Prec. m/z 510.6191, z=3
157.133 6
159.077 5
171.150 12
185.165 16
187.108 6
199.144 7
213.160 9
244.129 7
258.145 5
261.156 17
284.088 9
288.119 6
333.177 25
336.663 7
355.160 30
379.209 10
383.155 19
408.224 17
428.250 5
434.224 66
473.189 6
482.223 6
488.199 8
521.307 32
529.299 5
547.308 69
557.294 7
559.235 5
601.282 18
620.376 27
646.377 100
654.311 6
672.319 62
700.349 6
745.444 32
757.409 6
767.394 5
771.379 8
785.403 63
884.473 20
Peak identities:
| m/z | ion |
|---|---|
| 333.177 | y3 +GEK |
| 434.224 | y4 +T |
| 547.308 | y5 +I |
| 646.377 | y6 +V |
| 745.444 | y7 +V |
| 428.250 | b4 |
| 557.294 | b5 +E |
| 672.319 | b6 +D |
| 336.663 | b6^2 |
| 785.403 | b7 +I |
| 884.473 | b8 +V |
| 258.145 | y2-18 |
| 529.299 | y5-18 |
| 654.311 | b6-18 |
| 767.394 | b7-18 |
| 157.133 | a2 |
| 757.409 | a7 |
| 159.077 | int(TG) |
| 171.150 | int(VV-28) |
| 185.165 | int(IV-28) |
| 199.144 | int(VV) |
| 213.160 | int(IV) |
| 244.129 | int(KD) |
| 288.119 | int(TGE) |
| 473.189 | int(DEDI) |
| 488.199 | int(KDED) |
Leading candidate: LAKDEDIVVITGEK
ID confidence: 0.99
Chemical formula: C67H116N16O24
Monoisotopic mass: 1528.8348 Da
Cleavages seen: 8 of 13
Source protein: mannose-1-phosphate guanylyltransferase (xanB, O66852)
Species: Aquifex aeolicus
Order taken from the database: L1-D4, G12-K14

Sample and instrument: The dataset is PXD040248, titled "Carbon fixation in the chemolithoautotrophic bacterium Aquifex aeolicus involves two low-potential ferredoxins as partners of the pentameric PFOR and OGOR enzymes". organism=Aquifex aeolicus. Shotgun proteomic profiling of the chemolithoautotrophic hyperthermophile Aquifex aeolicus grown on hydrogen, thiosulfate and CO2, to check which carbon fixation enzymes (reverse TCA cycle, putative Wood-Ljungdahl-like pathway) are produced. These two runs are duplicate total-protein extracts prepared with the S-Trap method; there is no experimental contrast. Experimental condition: strain: VF5; material: cells; medium: SME mineral medium with H2/CO2 and thiosulfate; time: late exponential phase; extract: soluble fraction. The enzyme used for digestion was trypsin. MS/MS on Q Exactive, fragmentation by HCD.